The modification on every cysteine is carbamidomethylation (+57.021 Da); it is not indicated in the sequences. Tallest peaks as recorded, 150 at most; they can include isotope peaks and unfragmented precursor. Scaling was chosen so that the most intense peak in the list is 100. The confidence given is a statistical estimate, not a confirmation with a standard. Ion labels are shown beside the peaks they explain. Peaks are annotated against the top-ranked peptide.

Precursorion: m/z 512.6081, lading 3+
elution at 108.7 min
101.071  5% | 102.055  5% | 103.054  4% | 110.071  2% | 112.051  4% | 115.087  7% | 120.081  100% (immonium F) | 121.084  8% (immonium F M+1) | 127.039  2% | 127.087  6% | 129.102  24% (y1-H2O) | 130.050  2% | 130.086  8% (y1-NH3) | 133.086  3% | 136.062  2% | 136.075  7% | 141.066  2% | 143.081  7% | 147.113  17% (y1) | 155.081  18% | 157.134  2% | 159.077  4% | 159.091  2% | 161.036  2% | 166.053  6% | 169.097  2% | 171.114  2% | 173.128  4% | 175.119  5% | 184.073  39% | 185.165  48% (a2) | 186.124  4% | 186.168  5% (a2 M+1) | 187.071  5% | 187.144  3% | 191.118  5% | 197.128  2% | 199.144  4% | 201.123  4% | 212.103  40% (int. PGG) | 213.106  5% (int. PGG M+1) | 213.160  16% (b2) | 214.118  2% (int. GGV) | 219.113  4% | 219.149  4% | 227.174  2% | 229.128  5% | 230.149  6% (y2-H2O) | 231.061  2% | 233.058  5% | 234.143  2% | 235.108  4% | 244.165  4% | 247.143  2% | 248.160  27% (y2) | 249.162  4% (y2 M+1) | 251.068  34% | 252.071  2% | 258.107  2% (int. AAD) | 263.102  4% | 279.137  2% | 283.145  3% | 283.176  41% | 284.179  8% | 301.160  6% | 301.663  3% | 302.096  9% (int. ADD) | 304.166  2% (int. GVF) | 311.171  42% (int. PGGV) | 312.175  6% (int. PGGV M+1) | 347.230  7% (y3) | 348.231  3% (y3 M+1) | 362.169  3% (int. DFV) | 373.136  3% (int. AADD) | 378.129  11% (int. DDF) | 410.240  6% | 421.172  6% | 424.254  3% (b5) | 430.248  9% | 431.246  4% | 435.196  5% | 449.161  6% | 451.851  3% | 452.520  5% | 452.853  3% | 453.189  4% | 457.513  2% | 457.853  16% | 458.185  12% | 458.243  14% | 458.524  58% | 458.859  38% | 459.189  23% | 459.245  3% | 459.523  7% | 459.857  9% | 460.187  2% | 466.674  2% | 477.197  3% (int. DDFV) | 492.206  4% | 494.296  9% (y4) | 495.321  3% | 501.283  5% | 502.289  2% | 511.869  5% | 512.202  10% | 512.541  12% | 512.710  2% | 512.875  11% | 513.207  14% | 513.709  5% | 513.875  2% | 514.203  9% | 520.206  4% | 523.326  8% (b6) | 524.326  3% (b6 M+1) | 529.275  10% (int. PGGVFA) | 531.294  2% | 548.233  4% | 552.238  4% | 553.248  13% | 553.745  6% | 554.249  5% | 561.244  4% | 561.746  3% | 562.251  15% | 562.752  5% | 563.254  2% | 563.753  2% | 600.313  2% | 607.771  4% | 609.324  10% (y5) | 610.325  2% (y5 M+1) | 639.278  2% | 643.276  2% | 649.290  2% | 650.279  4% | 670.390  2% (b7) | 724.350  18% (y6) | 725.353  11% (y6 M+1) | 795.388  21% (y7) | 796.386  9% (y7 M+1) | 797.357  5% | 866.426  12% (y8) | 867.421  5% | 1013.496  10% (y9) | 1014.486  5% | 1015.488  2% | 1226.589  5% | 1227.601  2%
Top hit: VLPGGVFAADDFVTK [very high, 99%]
Modified residues: none
Molecular formula: C72H110N16O21
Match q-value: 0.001
Source protein: Uncharacterized protein (D9Q98_003391, A0A9D4YZD9)
Taxon: Chlorella vulgaris
Neutral mass: 1534.802 Da

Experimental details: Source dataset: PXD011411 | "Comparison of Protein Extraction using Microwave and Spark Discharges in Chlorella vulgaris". Species of origin: Chlorella vulgaris. enzyme=trypsin. Spectra were recorded on Q Exactive using HCD fragmentation.